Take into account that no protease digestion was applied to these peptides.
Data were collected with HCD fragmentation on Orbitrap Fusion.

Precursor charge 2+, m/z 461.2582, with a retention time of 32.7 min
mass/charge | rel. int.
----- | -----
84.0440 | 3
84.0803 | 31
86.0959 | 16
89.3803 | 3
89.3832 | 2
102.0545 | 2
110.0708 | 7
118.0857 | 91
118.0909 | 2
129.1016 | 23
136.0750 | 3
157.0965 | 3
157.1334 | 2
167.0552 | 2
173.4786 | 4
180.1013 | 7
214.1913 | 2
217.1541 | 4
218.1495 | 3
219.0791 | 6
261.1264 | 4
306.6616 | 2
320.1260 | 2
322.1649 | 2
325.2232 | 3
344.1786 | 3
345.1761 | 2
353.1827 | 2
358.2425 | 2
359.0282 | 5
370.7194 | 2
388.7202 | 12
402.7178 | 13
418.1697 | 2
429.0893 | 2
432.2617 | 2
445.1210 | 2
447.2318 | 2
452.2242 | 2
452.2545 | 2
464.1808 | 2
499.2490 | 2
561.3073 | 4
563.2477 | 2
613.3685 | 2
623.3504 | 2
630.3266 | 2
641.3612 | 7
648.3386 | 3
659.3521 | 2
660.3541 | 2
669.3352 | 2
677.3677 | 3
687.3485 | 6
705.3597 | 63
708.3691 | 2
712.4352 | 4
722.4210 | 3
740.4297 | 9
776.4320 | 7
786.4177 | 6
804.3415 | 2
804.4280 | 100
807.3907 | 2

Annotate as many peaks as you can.
* 804.4280 = b8
* 118.0857 = y1
* 705.3597 = b7
* 84.0803 = immonium K-NH3
* 129.1016 = int(GV-CO)
* 86.0959 = immonium L/I
* 402.7178 = b8 2+
* 740.4297 = b8-CH4SO
* 641.3612 = b7-CH4SO
* 776.4320 = a8
* 786.4177 = b8-H2O
* 687.3485 = b7-H2O
* 219.0791 = int(M(+15.99)A)
* 261.1264 = int(IM(+15.99))
* 561.3073 = b5
* 217.1541 = y2
* 344.1786 = b7-H2O 2+
* 677.3677 = a7
* 325.2232 = b3-CH4SO
* 648.3386 = b6
* 157.0965 = int(GV)
* 353.1827 = b7 2+
* 630.3266 = b6-H2O
* 452.2545 = p-H2O 2+
* 345.1761 = int(TSGV)
* 320.1260 = int(M(+15.99)AT)
* 214.1913 = a2

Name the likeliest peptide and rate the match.
  KIM(+15.99)ATSGVV, probability 0.99

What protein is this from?
CLIP-associating protein 1 (CLASP1, Q7Z460), residues 423 to 431.